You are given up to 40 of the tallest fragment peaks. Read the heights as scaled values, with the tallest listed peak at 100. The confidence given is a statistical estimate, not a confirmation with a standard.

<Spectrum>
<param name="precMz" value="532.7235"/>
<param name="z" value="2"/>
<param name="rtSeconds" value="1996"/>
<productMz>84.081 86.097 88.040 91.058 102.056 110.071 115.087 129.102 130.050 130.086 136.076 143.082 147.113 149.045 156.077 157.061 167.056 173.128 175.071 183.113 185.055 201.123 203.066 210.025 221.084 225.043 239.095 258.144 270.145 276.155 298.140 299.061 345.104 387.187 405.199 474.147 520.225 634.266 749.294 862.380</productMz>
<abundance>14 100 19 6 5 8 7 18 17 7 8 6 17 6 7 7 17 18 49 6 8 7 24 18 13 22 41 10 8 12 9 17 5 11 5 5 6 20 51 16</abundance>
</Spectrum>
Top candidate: DSLDNDEEK [near certain]
Theoretical neutral mass: 1063.4306 Da; Matched intensity: 68%; Bond coverage: 7 of 8; Precursor neutral mass: 1063.432 Da; Order taken from the database: D1-S2
Identified fragments:
  84.08 immonium K-NH3
  86.10 immonium L/I
  88.04 a1
  102.06 immonium E
  129.10 y1-H2O
  130.09 y1-NH3
  147.11 y1
  173.13 SL-CO internal
  175.07 a2
  183.11 SL-H2O internal
  185.06 b2-H2O
  201.12 SL internal
  203.07 b2
  258.14 y2-H2O
  276.16 y2
  298.14 b3-H2O
  345.10 DND internal
  387.19 y3-H2O
  405.20 y3
  474.15 DNDE internal
  520.23 y4
  634.27 y5
  749.29 y6
  862.38 y7

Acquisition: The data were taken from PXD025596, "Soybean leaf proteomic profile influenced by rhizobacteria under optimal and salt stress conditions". The sample comes from Glycine max. The sample: material: leaf; setting: growth chamber, vermiculite; time: 28 days after planting. Protease: trypsin. The spectra were recorded on Q Exactive HF.